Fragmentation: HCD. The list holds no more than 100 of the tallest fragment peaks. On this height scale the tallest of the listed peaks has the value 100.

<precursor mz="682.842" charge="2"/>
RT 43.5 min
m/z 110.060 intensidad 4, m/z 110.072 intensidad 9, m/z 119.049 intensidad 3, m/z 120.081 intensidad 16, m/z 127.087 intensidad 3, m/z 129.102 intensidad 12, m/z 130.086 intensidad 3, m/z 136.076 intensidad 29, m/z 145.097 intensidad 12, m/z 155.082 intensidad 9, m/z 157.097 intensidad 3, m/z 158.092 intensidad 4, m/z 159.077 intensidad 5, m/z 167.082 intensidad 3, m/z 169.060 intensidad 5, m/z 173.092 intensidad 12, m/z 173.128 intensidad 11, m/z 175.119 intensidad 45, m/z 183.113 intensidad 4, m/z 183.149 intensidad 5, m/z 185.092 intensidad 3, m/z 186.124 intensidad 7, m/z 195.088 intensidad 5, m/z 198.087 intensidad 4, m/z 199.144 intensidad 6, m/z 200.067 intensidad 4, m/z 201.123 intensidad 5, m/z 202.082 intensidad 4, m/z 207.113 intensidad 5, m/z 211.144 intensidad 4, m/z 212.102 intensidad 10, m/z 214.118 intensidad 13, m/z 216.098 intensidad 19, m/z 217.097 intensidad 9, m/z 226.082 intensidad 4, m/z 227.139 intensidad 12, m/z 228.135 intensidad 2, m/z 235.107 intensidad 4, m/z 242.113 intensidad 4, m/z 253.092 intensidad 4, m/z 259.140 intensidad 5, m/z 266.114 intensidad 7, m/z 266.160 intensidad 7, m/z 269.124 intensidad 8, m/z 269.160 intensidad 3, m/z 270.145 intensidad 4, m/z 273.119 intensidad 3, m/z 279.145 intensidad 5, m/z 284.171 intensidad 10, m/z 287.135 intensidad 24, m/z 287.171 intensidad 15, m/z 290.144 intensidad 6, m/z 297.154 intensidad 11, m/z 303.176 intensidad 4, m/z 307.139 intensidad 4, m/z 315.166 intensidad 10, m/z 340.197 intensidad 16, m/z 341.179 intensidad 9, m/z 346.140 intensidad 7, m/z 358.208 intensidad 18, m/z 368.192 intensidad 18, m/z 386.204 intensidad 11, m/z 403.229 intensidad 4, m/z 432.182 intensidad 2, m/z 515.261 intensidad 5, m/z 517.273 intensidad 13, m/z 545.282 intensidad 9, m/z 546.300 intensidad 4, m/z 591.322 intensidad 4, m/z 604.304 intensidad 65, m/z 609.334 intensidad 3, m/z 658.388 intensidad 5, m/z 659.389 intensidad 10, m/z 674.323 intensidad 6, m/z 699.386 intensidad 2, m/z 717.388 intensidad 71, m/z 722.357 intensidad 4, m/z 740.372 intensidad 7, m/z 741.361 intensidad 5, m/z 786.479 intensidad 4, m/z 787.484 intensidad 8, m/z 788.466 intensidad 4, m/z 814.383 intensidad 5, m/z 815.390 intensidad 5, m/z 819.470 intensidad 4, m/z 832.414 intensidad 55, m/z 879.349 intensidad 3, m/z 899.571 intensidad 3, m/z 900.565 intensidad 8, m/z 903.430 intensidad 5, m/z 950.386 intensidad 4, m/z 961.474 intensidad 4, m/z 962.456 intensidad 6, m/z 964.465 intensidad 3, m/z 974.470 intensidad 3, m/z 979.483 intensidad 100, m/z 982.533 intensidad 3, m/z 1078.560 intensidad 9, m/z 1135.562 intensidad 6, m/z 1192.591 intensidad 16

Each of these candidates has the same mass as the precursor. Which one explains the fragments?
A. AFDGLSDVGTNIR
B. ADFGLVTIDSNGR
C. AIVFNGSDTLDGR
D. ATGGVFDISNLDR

D, sequence ATGGVFDISNLDR.

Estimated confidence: 0.99
Peak labels:
  120.08 F immonium
  129.10 int GV-CO
  145.10 a2
  155.08 b2-H2O
  157.10 int GV
  158.09 y1-NH3
  159.08 int TG
  173.09 b2
  173.13 int IS-CO
  175.12 y1
  183.11 int IS-H2O
  198.09 int TGG-H2O
  201.12 int IS
  202.08 int SN
  212.10 b3-H2O
  214.12 int GGV
  216.10 int TGG
  228.14 int NL
  259.14 a4
  269.12 b4-H2O
  273.12 y2-NH3
  287.14 b4
  290.14 y2
  297.15 int ISN-H2O
  315.17 int ISN
  358.21 a5
  368.19 b5-H2O
  386.20 b5
  403.23 y3
  515.26 b6-H2O
  517.27 y4
  604.30 y5
  674.32 precursor-NH3(2+)
  717.39 y6
  815.39 y7-NH3
  832.41 y7
  961.47 y8-H2O
  962.46 b10
  979.48 y8
  1078.56 y9
  1192.59 y11